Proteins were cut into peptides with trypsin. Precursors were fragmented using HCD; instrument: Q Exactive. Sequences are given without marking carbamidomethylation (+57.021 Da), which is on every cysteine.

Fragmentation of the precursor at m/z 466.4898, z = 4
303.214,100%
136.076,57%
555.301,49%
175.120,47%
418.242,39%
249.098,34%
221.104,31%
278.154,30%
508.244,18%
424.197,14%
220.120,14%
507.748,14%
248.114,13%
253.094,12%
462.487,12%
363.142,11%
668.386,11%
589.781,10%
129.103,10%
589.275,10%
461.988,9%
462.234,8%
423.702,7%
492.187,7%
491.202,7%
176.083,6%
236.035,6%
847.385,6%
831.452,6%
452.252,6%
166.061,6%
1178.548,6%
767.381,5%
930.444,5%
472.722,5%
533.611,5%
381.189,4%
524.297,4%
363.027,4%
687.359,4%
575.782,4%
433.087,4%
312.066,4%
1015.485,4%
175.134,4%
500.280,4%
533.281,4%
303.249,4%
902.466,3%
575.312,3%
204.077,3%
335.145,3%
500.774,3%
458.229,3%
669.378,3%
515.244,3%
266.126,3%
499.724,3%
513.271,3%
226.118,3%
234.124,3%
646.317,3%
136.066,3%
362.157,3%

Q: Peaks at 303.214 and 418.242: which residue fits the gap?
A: The observed gap, 115.028, agrees with the residue mass of aspartate (D), 115.027.

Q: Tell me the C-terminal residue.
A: R, that is, arginine.

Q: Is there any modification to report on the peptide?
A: None to report.

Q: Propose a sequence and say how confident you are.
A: QHNEARQPAYIHDKR, 99%

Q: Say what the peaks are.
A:
m/z 136.076: immonium Y
m/z 175.120: y1
m/z 226.118: internal QP
m/z 248.114: b2-H2O
m/z 249.098: b2-NH3
m/z 253.094: internal HD
m/z 266.126: b2
m/z 278.154: y4^2+
m/z 303.214: y2
m/z 362.157: b3-H2O
m/z 363.142: b3-NH3
m/z 381.189: internal HDK
m/z 418.242: y3
m/z 423.702: b7-H2O^2+
m/z 424.197: b7-NH3^2+
m/z 452.252: y11^3+
m/z 461.988: p-H2O^4+
m/z 462.234: p-NH3^4+
m/z 462.487: p-NH3^4+ M+1
m/z 472.722: b8-NH3^2+
m/z 491.202: b4-H2O
m/z 492.187: b4-NH3
m/z 507.748: b9-H2O^2+
m/z 508.244: b9-NH3^2+
m/z 533.281: y13^3+
m/z 533.611: y13^3+ M+1
m/z 555.301: y4
m/z 589.275: b10-H2O^2+
m/z 589.781: b10-H2O^2+ M+1
m/z 646.317: b11-NH3^2+
m/z 668.386: y5
m/z 831.452: y6
m/z 847.385: b7-NH3
m/z 1178.548: b10-NH3

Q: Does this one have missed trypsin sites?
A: 2; cleavage was missed after R6 and K14.